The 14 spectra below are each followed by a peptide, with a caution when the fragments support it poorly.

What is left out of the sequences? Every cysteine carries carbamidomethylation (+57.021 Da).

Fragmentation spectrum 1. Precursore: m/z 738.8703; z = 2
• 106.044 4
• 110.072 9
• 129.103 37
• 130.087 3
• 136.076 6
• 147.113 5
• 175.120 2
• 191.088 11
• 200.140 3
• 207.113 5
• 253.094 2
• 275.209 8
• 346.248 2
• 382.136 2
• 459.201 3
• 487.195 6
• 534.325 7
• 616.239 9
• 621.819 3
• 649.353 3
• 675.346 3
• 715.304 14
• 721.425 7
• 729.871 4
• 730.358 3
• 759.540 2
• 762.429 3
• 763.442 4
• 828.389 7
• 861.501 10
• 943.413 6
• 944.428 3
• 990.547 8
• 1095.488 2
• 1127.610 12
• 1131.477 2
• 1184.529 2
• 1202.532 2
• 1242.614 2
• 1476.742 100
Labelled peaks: 147.113 (y1 +K) | 275.209 (y2 +K) | 346.248 (y3 +A) | 534.325 (y5 +TS) | 649.353 (y6 +D) | 762.429 (y7 +I) | 861.501 (y8 +V) | 990.547 (y9 +E) | 1127.610 (y10 +H) | 1242.614 (y11 +D) | 621.819 (y11++) | 487.195 (b4) | 616.239 (b5 +E) | 715.304 (b6 +V) | 828.389 (b7 +I) | 943.413 (b8 +D) | 1131.477 (b10 +TS) | 1202.532 (b11 +A) | 129.103 (y1-H2O) | 130.087 (y1-NH3) | 1184.529 (b11-H2O) | 207.113 (a2) | 459.201 (a4) | 729.871 (prec-H2O++) | 730.358 (prec-NH3++) | 1476.742 (prec) | 200.140 (internal AK) | 253.094 (internal DH) | 382.136 (internal DHE) | 110.072 (immonium H) | 136.076 (immonium Y)
Best match: AYDHEVIDTSAKK - confident
Bonds covered: 10 of 12
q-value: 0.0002
Measured neutral mass: 1475.726 Da

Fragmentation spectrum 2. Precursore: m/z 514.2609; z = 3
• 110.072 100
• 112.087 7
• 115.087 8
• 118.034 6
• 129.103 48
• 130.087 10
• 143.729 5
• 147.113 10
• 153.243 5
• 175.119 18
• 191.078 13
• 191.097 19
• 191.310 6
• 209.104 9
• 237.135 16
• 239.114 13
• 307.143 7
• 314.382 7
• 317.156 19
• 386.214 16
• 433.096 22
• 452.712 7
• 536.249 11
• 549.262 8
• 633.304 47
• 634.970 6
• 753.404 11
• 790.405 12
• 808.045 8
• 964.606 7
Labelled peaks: 147.113 (y1 +K) | 307.143 (y2 +C) | 536.249 (y5 +AGT) | 633.304 (y6 +P) | 317.156 (y6++) | 386.214 (b7++) | 129.103 (y1-H2O) | 130.087 (y1-NH3) | 753.404 (b7-H2O) | 209.104 (internal AH) | 239.114 (internal HT) | 110.072 (immonium H)
Best match: KAAHTVYHPAGTCK - probable
Bonds covered: 5 of 13
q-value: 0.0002
Measured neutral mass: 1539.761 Da

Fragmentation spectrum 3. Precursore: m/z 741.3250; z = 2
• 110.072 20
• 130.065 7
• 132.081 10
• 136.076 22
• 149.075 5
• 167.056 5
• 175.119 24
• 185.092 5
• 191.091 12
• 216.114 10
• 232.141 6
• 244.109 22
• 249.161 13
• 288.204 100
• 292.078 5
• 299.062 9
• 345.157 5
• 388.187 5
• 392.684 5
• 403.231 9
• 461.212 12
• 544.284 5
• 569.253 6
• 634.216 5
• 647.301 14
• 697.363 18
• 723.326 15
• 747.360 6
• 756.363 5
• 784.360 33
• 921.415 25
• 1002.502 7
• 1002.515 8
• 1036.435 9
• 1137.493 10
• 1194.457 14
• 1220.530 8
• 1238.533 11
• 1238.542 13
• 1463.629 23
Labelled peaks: 175.119 (y1 +R) | 288.204 (y2 +L) | 403.231 (y3 +D) | 647.301 (y5 +ED) | 784.360 (y6 +H) | 392.684 (y6++) | 921.415 (y7 +H) | 461.212 (y7++) | 1137.493 (y9 +TD) | 569.253 (y9++) | 1238.542 (y10 +T) | 244.109 (b2 +GW) | 345.157 (b3 +T) | 1194.457 (b10) | 1220.530 (y10-H2O) | 216.114 (a2) | 110.072 (immonium H)
Best match: GWTTDHHEDDLR - confident
Bonds covered: 8 of 11
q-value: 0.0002
Measured neutral mass: 1480.635 Da

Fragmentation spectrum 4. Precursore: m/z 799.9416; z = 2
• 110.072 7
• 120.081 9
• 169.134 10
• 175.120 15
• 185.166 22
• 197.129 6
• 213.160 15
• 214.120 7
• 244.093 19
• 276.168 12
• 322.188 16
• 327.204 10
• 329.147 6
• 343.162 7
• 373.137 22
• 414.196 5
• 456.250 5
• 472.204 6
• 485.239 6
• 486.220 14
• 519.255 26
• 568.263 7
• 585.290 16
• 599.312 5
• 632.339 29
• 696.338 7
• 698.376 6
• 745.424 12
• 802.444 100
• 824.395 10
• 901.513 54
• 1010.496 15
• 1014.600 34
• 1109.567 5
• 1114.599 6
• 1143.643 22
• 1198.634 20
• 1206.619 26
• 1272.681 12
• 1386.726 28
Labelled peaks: 175.120 (y1 +R) | 276.168 (y2 +T) | 519.255 (y5 +GGE) | 632.339 (y6 +L) | 745.424 (y7 +I) | 802.444 (y8 +G) | 901.513 (y9 +V) | 1014.600 (y10 +L) | 1143.643 (y11 +E) | 1272.681 (y12 +E) | 1386.726 (y13 +N) | 213.160 (b2 +IV) | 327.204 (b3 +N) | 456.250 (b4 +E) | 585.290 (b5 +E) | 698.376 (b6 +L) | 568.263 (b5-NH3) | 185.166 (a2) | 214.120 (internal VN) | 244.093 (internal NE) | 343.162 (internal VNE) | 373.137 (internal NEE) | 472.204 (internal VNEE) | 486.220 (internal NEEL)
Best match: IVNEELVGILGGETR - confident
Bonds covered: 11 of 14
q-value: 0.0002
Measured neutral mass: 1597.869 Da

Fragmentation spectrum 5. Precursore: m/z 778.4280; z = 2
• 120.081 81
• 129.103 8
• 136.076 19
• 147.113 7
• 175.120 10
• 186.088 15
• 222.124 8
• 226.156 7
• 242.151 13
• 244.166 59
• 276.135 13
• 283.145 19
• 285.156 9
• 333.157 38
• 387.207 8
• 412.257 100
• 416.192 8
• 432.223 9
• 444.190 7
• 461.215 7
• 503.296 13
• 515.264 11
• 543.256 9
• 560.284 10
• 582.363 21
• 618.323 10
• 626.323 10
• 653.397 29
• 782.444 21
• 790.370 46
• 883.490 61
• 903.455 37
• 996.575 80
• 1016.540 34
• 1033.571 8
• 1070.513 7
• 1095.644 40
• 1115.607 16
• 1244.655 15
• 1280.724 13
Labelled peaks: 147.113 (y1 +K) | 244.166 (y2 +P) | 412.257 (y4 +PA) | 582.363 (y6 +GL) | 653.397 (y7 +A) | 782.444 (y8 +E) | 883.490 (y9 +T) | 996.575 (y10 +L) | 1095.644 (y11 +V) | 1280.724 (y13 +GQ) | 276.135 (b3 +GAF) | 333.157 (b4 +G) | 461.215 (b5 +Q) | 560.284 (b6 +V) | 903.455 (b9 +LTE) | 129.103 (y1-H2O) | 226.156 (y2-H2O) | 444.190 (b5-NH3) | 543.256 (b6-NH3) | 186.088 (internal GQ) | 242.151 (internal AGL) | 285.156 (internal GQV) | 432.223 (internal FGQV) | 120.081 (immonium F)
Best match: GAFGQVLTEAGLPAPK - confident
Bonds covered: 11 of 15
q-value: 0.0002
Measured neutral mass: 1554.841 Da

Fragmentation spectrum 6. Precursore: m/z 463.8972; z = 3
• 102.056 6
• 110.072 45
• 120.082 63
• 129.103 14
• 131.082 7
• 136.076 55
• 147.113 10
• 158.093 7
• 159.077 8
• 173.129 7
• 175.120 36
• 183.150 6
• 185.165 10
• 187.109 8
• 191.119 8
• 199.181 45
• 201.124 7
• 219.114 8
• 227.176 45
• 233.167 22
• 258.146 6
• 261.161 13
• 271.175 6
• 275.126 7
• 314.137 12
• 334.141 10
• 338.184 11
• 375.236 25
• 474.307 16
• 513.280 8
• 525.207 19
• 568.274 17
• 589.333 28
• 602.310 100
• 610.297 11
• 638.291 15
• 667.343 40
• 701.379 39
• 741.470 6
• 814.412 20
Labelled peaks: 175.120 (y1 +R) | 375.236 (y3 +SL) | 474.307 (y4 +V) | 589.333 (y5 +D) | 159.077 (b2 +SA) | 525.207 (b5 +NHD) | 638.291 (b6 +L) | 158.093 (y1-NH3) | 271.175 (y2-NH3) | 131.082 (a2) | 610.297 (a6) | 110.072 (immonium H) | 136.076 (immonium Y)
Best match: SANHDLYDVSLR - confident
Bonds covered: 7 of 11
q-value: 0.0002
Measured neutral mass: 1388.670 Da

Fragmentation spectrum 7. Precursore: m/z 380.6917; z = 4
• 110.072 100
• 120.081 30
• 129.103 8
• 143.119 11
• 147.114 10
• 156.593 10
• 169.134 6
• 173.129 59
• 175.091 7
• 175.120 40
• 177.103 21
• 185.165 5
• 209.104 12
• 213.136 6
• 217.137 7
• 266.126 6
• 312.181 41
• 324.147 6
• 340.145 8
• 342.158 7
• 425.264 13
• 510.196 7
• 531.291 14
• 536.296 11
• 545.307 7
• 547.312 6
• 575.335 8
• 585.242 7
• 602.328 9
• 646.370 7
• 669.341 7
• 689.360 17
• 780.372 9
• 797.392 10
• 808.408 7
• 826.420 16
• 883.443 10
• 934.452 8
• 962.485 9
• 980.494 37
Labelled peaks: 175.120 (y1 +R) | 531.291 (y4 +NLE) | 602.328 (y5 +A) | 689.360 (y6 +S) | 826.420 (y7 +H) | 883.443 (y8 +G) | 980.494 (y9 +P) | 808.408 (y7-H2O) | 962.485 (y9-H2O) | 173.129 (a2) | 209.104 (internal AH) | 340.145 (internal MAH) | 110.072 (immonium H)
Best match: SLMAHPGHSANLER - confident
Bonds covered: 7 of 13
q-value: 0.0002
Measured neutral mass: 1518.738 Da

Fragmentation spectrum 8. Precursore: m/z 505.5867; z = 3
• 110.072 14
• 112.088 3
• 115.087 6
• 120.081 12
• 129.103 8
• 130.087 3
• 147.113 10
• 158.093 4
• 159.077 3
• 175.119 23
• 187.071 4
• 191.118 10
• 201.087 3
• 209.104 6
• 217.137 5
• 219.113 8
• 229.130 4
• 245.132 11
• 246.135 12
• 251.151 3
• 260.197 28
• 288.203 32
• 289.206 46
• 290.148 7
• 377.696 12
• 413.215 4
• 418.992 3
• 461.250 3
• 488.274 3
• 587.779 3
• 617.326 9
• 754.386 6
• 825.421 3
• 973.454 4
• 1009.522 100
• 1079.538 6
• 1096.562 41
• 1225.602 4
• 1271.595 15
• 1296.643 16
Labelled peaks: 175.119 (y1 +R) | 1096.562 (y10) | 1225.602 (y11 +E) | 1296.643 (y12 +A) | 219.113 (b2 +AF) | 290.148 (b3 +A) | 158.093 (y1-NH3) | 1079.538 (y10-NH3) | 191.118 (a2) | 112.088 (immonium R-NH3) | 120.081 (immonium F)
Best match: AFAEPGQNSARPNR - probable
Bonds covered: 4 of 13
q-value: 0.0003
Measured neutral mass: 1513.738 Da

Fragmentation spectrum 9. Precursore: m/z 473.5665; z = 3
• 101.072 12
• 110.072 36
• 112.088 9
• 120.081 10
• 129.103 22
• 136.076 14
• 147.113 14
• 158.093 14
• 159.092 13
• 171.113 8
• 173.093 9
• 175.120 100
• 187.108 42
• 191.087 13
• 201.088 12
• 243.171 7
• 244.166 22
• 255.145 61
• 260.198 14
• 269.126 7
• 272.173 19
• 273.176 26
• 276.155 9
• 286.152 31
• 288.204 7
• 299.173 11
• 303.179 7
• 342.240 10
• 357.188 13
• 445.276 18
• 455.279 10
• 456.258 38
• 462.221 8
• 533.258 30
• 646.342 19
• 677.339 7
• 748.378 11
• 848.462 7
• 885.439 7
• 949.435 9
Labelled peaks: 175.120 (y1 +R) | 949.435 (y9) | 158.093 (y1-NH3) | 677.339 (y7-CH4SO) | 748.378 (y8-CH4SO) | 885.439 (y9-CH4SO) | 187.108 (a2) | 110.072 (immonium H) | 112.088 (immonium R-NH3) | 120.081 (immonium F)
Best match: DVVGVHAM(+15.99)GSGFAR - possible
Measured neutral mass: 1417.678 Da

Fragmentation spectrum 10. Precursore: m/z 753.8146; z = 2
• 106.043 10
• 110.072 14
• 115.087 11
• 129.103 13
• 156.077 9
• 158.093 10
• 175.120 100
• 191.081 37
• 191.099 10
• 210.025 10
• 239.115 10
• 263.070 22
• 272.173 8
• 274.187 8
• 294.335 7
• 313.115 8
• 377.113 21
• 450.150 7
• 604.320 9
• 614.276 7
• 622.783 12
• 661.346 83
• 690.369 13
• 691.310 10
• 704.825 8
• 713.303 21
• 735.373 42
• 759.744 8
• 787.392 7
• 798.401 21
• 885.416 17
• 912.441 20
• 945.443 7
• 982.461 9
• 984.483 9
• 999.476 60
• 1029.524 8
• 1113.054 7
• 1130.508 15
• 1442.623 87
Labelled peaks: 175.120 (y1 +R) | 274.187 (y2 +V) | 604.320 (y5 +SGW) | 661.346 (y6 +G) | 798.401 (y7 +H) | 912.441 (y8 +N) | 999.476 (y9 +S) | 1130.508 (y10 +M) | 622.783 (y11++ +N) | 263.070 (b2 +M(+15.99)D) | 377.113 (b3 +N) | 158.093 (y1-NH3) | 614.276 (y11-NH3++) | 313.115 (b3-CH4SO) | 110.072 (immonium H)
Best match: M(+15.99)DNMSNHGSGWVR - confident
Bonds covered: 9 of 12
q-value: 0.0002
Measured neutral mass: 1505.615 Da

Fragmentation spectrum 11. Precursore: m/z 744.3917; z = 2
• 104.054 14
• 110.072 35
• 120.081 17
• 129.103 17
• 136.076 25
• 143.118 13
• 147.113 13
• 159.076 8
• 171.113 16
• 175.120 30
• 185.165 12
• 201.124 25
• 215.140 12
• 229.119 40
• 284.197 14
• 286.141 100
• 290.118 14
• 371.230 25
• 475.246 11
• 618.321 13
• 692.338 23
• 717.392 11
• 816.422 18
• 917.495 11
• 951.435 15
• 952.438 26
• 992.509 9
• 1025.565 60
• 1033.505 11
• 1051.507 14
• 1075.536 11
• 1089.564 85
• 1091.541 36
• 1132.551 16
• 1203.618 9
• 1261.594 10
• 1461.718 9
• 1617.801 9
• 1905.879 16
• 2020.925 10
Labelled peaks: 147.113 (y1 +K) | 992.509 (y9) | 1089.564 (y10 +P) | 229.119 (b2 +VE) | 286.141 (b3 +G) | 129.103 (y1-H2O) | 1025.565 (y10-CH4SO) | 1051.507 (b11-CH4SO) | 201.124 (a2) | 290.118 (internal AM(+15.99)A) | 104.054 (immonium M)
Best match: VEGLPSAM(+15.99)ANELLK - probable
Bonds covered: 5 of 13
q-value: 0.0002
Measured neutral mass: 1486.769 Da

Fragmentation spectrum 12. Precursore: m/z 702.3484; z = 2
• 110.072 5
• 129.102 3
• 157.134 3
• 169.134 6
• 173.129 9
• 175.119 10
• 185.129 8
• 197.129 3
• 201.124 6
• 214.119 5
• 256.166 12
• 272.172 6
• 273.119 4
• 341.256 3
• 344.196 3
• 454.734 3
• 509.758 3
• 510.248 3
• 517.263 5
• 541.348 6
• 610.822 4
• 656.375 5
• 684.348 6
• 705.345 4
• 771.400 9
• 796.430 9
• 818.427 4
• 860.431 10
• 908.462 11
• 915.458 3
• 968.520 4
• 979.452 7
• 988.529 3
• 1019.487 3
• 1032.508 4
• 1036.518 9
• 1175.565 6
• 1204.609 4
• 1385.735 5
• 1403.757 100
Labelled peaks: 175.119 (y1 +R) | 979.452 (y8) | 1175.565 (y10 +PV) | 915.458 (y8-CH4SO) | 201.124 (a2)
Best match: VEPVGLETEM(+15.99)QR - probable
Bonds covered: 3 of 11
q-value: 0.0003
Measured neutral mass: 1402.682 Da

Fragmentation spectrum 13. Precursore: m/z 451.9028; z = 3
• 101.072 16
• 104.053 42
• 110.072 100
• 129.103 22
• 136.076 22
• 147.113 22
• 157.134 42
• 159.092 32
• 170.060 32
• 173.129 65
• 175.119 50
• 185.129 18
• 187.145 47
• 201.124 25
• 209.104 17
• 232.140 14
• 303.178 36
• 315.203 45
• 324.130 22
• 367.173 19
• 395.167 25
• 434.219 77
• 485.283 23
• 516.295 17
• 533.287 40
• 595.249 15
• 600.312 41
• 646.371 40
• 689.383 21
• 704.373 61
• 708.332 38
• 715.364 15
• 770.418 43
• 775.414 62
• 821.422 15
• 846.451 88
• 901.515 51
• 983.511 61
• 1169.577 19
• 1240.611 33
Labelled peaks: 175.119 (y1 +R) | 232.140 (y2 +G) | 303.178 (y3 +A) | 434.219 (y4 +M) | 533.287 (y5 +V) | 646.371 (y6 +L) | 775.414 (y7 +E) | 846.451 (y8 +A) | 983.511 (y9 +H) | 1169.577 (y11 +GE) | 1240.611 (y12 +A) | 185.129 (b2 +LA) | 708.332 (b7) | 821.422 (b8 +L) | 157.134 (a2) | 209.104 (internal HA) | 324.130 (internal GEH) | 395.167 (internal AGEH) | 104.053 (immonium M) | 110.072 (immonium H)
Best match: LAGEHAELVMAGR - confident
Bonds covered: 11 of 12
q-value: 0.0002
Measured neutral mass: 1352.687 Da

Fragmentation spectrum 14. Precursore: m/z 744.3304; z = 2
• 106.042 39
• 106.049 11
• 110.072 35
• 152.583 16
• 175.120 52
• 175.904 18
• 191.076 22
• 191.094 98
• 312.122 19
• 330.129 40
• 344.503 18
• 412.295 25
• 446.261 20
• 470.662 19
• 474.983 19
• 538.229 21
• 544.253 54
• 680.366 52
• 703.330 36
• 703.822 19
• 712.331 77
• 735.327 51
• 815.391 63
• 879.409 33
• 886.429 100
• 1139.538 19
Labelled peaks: 175.120 (y1 +R) | 879.409 (y7) | 544.253 (y9++ +HA) | 330.129 (b3 +EEA) | 538.229 (b5 +AH) | 312.122 (b3-H2O) | 712.331 (prec-CH4SO++) | 735.327 (prec-H2O++) | 110.072 (immonium H)
Best match: EEAAHAM(+15.99)QTAQER - probable
Bonds covered: 5 of 12
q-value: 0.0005
Measured neutral mass: 1486.646 Da

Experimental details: Sample origin: Streptomyces rimosus subsp. rimosus. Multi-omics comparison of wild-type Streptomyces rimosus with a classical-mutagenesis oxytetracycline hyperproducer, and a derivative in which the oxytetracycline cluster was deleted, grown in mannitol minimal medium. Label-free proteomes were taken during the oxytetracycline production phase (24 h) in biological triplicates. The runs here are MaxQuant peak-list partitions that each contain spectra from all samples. The digestion used trypsin. Spectra from Q Exactive HF. Note that fragments of known charge are reported as if singly charged.